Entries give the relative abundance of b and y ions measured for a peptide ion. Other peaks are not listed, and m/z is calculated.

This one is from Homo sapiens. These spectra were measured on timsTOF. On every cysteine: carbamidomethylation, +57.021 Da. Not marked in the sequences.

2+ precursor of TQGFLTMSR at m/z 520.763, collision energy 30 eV
939.472 17 [y8] | 811.413 100 [y7] | 754.392 41 [y6] | 607.323 46 [y5] | 547.287 11 [b5] | 494.239 58 [y4]
434.203 20 [b4] | 393.191 21 [y3] | 287.135 16 [b3] | 262.151 14 [y2] | 230.114 21 [b2]

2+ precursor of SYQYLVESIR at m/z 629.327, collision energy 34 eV
1007.552 74 [y8] | 883.420 26 [b7] | 879.493 90 [y7] | 754.377 59 [b6] | 716.430 54 [y6] | 655.309 24 [b5]
603.346 97 [y5] | 542.225 69 [b4] | 504.278 51 [y4] | 379.161 76 [b3] | 375.235 82 [y3] | 288.203 100 [y2]
251.103 74 [b2]

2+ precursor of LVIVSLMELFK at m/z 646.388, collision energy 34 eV
1079.617 27 [y9] | 966.533 33 [y8] | 867.464 100 [y7] | 780.432 21 [y6] | 667.348 23 [y5] | 536.308 19 [y4]
425.312 17 [b4] | 213.160 51 [b2]

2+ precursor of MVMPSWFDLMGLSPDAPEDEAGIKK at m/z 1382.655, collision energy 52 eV
1526.770 25 [y15] | 1495.678 37 [b13] | 1408.646 58 [b12] | 1269.632 98 [y12] | 1107.500 61 [b9] | 1057.552 39 [y10]
760.420 65 [y7] | 732.321 56 [b6] | 645.393 54 [y6] | 445.313 100 [y4]

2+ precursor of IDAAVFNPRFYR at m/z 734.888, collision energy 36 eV
1169.621 7 [y9] | 1098.584 17 [y8] | 999.516 17 [y7] | 828.425 9 [b8] | 641.352 6 [y4] | 485.251 16 [y3]
470.261 41 [b5] | 371.193 100 [b4] | 300.155 46 [b3]

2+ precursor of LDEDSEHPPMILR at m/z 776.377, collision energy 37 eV
1377.635 64 [b12] | 1194.594 34 [y10] | 992.535 53 [y8] | 863.492 32 [y7] | 826.321 66 [b7] | 726.433 47 [y6]
629.380 66 [y5] | 560.220 58 [b5] | 532.328 100 [y4] | 473.188 74 [b4] | 401.287 24 [y3]

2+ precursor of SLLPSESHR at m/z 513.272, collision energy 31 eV
825.421 100 [y7] | 714.367 39 [b7] | 712.337 47 [y6] | 615.284 66 [y5] | 399.210 84 [y3]

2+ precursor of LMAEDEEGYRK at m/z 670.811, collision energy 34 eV
1227.531 23 [y10] | 1194.510 33 [b10] | 1096.491 100 [y9] | 1025.453 28 [y8] | 896.411 35 [y7] | 781.384 38 [y6]
689.281 39 [b6] | 652.341 37 [y5] | 560.238 16 [b5] | 523.299 53 [y4] | 466.277 21 [y3] | 445.212 39 [b4]
316.169 39 [b3]